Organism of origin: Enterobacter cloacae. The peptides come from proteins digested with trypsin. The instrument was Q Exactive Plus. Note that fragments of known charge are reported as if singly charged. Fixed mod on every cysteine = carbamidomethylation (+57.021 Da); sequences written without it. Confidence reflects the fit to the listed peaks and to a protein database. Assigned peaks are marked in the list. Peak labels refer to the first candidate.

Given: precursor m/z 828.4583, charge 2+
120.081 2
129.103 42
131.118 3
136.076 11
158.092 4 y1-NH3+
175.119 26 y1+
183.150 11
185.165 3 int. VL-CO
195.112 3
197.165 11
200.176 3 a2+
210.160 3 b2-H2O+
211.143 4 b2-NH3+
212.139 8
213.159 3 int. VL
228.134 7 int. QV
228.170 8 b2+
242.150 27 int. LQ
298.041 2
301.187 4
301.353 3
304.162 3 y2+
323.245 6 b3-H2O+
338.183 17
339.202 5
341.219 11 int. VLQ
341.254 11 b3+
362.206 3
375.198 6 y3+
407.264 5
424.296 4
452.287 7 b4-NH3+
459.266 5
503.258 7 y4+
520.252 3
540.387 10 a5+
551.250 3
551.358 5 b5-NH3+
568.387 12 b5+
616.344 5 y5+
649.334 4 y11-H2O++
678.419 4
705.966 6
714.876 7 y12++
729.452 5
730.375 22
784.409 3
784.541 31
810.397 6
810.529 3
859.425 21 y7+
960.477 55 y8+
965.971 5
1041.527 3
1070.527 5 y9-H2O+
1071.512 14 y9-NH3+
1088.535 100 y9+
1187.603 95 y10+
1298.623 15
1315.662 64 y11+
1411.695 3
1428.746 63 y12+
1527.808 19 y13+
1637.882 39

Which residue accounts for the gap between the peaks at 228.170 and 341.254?
Observed difference: 113.084. Matching residue: leucine or isoleucine (L/I). Residue mass: 113.084.

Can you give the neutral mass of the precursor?
The expression (m/z − 1.00728) × 2 evaluates to 1654.902 Da.

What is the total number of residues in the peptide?
Residue count: 14.

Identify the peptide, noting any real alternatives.
KVLQVQTENLQAER
How sure: 0.99

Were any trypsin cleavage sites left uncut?
Missed sites: 1, after K1.

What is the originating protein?
Serine--tRNA ligase (serS, A0A7H8UIK7), residues 38 to 51.